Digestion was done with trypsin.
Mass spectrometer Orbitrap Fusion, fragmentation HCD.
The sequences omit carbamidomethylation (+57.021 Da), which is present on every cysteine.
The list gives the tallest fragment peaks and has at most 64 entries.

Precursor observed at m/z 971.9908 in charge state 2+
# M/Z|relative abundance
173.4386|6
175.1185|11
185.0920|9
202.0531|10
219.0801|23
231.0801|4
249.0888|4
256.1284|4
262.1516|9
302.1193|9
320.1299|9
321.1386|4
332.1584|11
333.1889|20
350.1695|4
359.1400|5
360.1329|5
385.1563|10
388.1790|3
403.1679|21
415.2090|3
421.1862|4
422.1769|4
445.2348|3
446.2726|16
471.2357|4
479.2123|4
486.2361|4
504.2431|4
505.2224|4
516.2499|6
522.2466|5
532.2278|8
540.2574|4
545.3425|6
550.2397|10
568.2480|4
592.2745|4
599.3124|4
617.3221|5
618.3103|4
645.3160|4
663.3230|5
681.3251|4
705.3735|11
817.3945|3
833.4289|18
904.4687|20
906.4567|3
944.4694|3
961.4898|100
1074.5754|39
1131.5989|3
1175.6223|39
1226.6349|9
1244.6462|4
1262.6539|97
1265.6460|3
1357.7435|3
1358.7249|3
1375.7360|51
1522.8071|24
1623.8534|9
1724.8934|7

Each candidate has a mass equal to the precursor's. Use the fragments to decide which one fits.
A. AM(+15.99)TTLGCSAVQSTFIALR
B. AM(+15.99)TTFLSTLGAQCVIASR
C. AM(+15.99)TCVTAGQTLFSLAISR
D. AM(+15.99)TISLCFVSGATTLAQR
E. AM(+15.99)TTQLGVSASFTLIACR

B: AM(+15.99)TTFLSTLGAQCVIASR. The number of matched b and y ions is 7 for A, 20 for B, 7 for C, 6 for D and 6 for E.

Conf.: firm
Annotation:
175.1185 → y1
219.0801 → b2
231.0801 → internal M(+15.99)T-H2O
249.0888 → internal M(+15.99)T
256.1284 → b3-CH4SO
262.1516 → y2
302.1193 → b3-H2O
320.1299 → b3
332.1584 → internal TTF-H2O
333.1889 → y3
350.1695 → internal TTF
360.1329 → internal AQC
403.1679 → b4-H2O
446.2726 → y4
504.2431 → b5-CH4SO
545.3425 → y5
550.2397 → b5-H2O
568.2480 → b5
663.3230 → b6-H2O
681.3251 → b6
705.3735 → y6
833.4289 → y7
904.4687 → y8
944.4694 → y9-NH3
961.4898 → y9
1074.5754 → y10
1175.6223 → y11
1244.6462 → y12-H2O
1262.6539 → y12
1375.7360 → y13
1522.8071 → y14
1623.8534 → y15
1724.8934 → y16